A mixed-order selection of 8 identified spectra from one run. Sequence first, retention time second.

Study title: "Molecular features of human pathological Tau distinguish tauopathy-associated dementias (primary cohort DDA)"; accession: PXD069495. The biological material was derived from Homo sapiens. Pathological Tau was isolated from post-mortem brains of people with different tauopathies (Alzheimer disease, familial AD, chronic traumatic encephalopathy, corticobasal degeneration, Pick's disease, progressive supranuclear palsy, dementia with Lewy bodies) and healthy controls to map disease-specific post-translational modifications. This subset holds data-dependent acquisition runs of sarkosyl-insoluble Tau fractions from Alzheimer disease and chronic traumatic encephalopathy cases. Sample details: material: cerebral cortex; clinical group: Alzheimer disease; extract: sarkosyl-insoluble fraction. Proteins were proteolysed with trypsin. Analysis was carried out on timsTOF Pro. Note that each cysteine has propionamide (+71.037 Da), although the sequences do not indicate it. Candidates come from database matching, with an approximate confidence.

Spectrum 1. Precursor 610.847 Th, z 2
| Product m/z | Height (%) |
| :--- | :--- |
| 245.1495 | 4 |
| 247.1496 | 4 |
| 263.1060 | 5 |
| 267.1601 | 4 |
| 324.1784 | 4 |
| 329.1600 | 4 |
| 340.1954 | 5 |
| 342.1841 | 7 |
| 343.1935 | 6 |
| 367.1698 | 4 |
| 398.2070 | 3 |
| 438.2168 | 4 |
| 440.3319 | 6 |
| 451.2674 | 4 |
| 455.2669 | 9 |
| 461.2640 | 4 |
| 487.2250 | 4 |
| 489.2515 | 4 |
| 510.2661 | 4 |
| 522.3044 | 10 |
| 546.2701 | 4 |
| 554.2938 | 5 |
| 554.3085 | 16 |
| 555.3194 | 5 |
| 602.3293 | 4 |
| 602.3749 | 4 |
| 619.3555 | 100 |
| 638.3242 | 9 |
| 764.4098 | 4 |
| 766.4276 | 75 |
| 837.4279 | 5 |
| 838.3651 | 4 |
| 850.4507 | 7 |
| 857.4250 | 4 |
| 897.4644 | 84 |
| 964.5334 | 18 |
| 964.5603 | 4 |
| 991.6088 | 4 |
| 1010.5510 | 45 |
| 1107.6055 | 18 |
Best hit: LPIMFPALYR
Probability: 0.99
Peak assignments: {"int(PIM)": 342.1841, "y3+": 451.2674, "b4+": 455.2669, "int(PIMF)": 489.2515, "y4+": 522.3044, "y9++": 554.3085, "b5+": 602.3293, "y5+": 619.3555, "y6+": 766.4276, "y7+": 897.4644, "y8+": 1010.5510, "y9+": 1107.6055}
Recorded at 87.5 min

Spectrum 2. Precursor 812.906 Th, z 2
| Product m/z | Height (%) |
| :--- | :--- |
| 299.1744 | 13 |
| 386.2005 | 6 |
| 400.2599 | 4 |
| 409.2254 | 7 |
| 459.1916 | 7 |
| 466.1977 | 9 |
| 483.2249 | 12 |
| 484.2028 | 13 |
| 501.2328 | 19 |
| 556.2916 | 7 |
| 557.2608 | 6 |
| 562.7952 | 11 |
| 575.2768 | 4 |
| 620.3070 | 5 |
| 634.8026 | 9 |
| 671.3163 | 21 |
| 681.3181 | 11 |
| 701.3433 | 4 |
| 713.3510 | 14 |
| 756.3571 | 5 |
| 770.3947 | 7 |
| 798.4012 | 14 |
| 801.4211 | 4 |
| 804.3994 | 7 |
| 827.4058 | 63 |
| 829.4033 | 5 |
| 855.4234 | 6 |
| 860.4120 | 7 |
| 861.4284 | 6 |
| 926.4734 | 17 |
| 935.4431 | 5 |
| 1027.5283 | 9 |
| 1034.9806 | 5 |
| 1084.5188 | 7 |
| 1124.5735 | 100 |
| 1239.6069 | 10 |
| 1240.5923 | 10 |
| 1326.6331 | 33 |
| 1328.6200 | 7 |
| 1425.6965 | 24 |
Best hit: AQVSDPTVGVDFFSR
Probability: 0.99
Peak assignments: {"b3+": 299.1744, "b4+": 386.2005, "y3+": 409.2254, "b5-H2O+": 483.2249, "b5-NH3+": 484.2028, "b5+": 501.2328, "y4+": 556.2916, "y10++": 562.7952, "y11++": 620.3070, "y5+": 671.3163, "b7-H2O+": 681.3181, "y13++": 713.3510, "y6+": 770.3947, "b8+": 798.4012, "parent-NH3++": 804.3994, "y7+": 827.4058, "b9+": 855.4234, "y8+": 926.4734, "y9+": 1027.5283, "y10+": 1124.5735, "y11+": 1239.6069, "y12+": 1326.6331, "y13+": 1425.6965}
Recorded at 71.4 min

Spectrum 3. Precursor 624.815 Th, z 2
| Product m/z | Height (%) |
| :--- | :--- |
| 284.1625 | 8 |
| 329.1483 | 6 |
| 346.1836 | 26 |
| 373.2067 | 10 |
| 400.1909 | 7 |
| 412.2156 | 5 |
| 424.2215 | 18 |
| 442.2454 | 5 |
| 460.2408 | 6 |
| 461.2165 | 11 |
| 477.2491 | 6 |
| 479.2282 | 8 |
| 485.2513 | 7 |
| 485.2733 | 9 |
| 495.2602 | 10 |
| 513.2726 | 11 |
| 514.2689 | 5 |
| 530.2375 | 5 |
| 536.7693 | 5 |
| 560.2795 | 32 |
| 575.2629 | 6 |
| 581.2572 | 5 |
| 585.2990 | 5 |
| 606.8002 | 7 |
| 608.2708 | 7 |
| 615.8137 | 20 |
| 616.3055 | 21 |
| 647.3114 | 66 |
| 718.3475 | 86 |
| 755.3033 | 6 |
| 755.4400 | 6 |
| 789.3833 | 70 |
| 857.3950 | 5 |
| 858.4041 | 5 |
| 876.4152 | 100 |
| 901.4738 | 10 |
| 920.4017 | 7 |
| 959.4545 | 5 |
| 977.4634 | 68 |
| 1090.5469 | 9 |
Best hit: ASLTSAASVDGNR
Probability: 0.99
Peak assignments: {"y3+": 346.1836, "b4+": 373.2067, "b5+": 460.2408, "b6-H2O+": 513.2726, "y11-H2O++": 536.7693, "y5+": 560.2795, "parent-H2O++": 615.8137, "parent-NH3++": 616.3055, "y6+": 647.3114, "y7+": 718.3475, "y8+": 789.3833, "y9-H2O+": 858.4041, "y9+": 876.4152, "y10-H2O+": 959.4545, "y10+": 977.4634, "y11+": 1090.5469}
Recorded at 27.0 min

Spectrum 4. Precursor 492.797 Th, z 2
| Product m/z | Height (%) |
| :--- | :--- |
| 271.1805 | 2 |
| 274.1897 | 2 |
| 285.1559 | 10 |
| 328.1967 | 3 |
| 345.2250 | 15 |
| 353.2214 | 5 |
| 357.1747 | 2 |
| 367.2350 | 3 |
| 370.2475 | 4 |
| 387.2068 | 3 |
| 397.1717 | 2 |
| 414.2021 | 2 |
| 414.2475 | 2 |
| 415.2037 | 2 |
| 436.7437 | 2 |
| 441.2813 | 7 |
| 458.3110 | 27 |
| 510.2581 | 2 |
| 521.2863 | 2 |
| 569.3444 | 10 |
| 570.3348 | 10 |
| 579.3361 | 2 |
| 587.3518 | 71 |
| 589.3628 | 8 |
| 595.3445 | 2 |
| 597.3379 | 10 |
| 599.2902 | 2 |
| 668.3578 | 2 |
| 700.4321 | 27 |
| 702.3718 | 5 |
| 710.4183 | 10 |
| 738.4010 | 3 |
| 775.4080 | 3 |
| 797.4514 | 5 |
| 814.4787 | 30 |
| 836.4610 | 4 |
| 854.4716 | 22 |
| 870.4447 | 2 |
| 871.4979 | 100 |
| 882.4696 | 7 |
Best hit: IGNIELGIR
Probability: 0.99
Peak assignments: {"b3+": 285.1559, "y3-NH3+": 328.1967, "y3+": 345.2250, "int(NIE)": 357.1747, "int(GNIE)": 414.2021, "y4-NH3+": 441.2813, "y4+": 458.3110, "b5-NH3+": 510.2581, "y5-H2O+": 569.3444, "y5+": 587.3518, "y6+": 700.4321, "y7-NH3+": 797.4514, "y7+": 814.4787, "y8-NH3+": 854.4716, "y8+": 871.4979}
Recorded at 52.6 min

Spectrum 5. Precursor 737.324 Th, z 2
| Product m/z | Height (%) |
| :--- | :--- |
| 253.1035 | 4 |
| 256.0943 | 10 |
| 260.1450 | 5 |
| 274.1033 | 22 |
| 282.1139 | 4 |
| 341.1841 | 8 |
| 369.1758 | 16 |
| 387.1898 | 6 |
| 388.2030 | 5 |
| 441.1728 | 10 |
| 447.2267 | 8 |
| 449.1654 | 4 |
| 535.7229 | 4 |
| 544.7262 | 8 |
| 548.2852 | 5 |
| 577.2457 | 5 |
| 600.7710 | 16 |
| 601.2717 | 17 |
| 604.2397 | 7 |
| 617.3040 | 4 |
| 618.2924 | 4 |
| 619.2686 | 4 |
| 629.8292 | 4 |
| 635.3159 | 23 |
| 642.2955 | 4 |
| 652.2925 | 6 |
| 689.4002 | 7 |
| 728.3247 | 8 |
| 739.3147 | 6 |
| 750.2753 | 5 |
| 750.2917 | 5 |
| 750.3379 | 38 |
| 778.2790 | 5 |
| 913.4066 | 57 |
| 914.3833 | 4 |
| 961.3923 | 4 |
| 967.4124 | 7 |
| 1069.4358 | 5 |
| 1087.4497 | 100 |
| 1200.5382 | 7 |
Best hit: DGTICYDSTHYK
Probability: 0.99
Peak assignments: {"b3-H2O+": 256.0943, "b3+": 274.1033, "b4-H2O+": 369.1758, "b4+": 387.1898, "int(DSTH)": 441.1728, "y8-NH3++": 535.7229, "y4+": 548.2852, "y9++": 600.7710, "y9++ M+1": 601.2717, "y5-H2O+": 617.3040, "y5-NH3+": 618.2924, "y5+": 635.3159, "y10-H2O++": 642.2955, "y6+": 750.3379, "y7+": 913.4066, "y8-H2O+": 1069.4358, "y8+": 1087.4497, "y9+": 1200.5382}
Recorded at 27.7 min

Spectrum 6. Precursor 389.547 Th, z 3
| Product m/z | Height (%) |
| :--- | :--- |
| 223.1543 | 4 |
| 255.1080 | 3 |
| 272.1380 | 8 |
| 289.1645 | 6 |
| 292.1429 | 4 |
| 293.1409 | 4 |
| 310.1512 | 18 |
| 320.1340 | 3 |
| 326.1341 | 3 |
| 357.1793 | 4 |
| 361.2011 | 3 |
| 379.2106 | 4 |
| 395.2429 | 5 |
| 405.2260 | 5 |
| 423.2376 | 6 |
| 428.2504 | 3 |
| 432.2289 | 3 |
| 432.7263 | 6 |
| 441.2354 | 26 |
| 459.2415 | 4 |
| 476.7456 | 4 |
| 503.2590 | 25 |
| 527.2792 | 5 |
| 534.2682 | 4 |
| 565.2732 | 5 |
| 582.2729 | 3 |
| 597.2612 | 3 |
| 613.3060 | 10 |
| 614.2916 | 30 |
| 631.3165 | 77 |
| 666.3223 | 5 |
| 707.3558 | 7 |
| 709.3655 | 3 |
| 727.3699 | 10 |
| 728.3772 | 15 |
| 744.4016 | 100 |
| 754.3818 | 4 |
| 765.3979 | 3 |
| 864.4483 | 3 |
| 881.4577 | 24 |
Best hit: LTAHLQDVNR
Probability: 0.99
Peak assignments: {"y2-NH3+": 272.1380, "y2+": 289.1645, "int(TAH-H2O)": 292.1429, "int(TAH)": 310.1512, "int(LQD)": 357.1793, "int(HLQ)": 379.2106, "a4+": 395.2429, "b4-H2O+": 405.2260, "b4+": 423.2376, "y7-H2O++": 432.2289, "y7-NH3++": 432.7263, "y7++": 441.2354, "y8++": 476.7456, "y4+": 503.2590, "y9++": 527.2792, "y5-H2O+": 613.3060, "y5-NH3+": 614.2916, "y5+": 631.3165, "y6-NH3+": 727.3699, "y6+": 744.4016, "y7-NH3+": 864.4483, "y7+": 881.4577}
Recorded at 22.2 min

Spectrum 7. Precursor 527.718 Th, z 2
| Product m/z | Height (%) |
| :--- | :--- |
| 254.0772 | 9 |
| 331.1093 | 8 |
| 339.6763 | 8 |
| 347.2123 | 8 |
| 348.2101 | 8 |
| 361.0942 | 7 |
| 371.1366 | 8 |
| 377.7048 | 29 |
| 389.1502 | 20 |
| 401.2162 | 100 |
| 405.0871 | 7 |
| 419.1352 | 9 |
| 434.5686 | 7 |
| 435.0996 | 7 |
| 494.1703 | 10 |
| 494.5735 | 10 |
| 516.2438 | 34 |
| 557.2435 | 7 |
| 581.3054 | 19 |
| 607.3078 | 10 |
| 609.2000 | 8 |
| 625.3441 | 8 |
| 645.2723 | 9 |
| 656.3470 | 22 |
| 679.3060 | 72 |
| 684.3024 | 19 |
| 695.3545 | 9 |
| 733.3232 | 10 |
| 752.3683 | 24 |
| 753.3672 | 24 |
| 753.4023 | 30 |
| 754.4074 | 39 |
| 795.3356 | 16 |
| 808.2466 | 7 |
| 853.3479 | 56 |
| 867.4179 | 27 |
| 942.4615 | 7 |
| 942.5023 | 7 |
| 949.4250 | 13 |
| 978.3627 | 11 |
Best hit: SNCYDPER
Probability: 0.99
Peak assignments: {"y3+": 401.2162, "y4+": 516.2438, "y5+": 679.3060, "y6+": 853.3479}
Recorded at 10.0 min

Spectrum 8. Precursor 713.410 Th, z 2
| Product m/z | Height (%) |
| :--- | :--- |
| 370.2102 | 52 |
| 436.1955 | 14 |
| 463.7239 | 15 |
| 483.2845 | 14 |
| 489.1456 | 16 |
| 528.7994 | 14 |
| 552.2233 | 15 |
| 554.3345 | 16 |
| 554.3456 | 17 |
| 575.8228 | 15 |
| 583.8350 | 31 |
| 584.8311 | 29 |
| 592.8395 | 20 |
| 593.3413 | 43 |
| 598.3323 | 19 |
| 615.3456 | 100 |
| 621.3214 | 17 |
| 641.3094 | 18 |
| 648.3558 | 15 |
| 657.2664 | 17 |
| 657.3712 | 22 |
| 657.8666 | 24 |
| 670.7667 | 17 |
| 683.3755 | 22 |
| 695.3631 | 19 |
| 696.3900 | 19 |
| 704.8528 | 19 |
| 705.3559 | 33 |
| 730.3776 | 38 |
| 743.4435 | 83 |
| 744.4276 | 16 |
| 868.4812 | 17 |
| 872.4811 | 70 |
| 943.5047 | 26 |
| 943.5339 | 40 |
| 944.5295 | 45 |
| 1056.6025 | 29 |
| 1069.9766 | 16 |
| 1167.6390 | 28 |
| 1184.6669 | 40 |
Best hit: LQQLAEKPLETR
Probability: 0.99
Peak assignments: {"b3+": 370.2102, "b4+": 483.2845, "y9++": 528.7994, "b5+": 554.3345, "b10++": 575.8228, "y10-H2O++": 583.8350, "y10++": 592.8395, "y5+": 615.3456, "y11-NH3++": 648.3558, "b6+": 683.3755, "y6+": 743.4435, "y7+": 872.4811, "y8+": 943.5339, "y8+ M+1": 944.5295, "y9+": 1056.6025, "y10-NH3+": 1167.6390, "y10+": 1184.6669}
Recorded at 30.9 min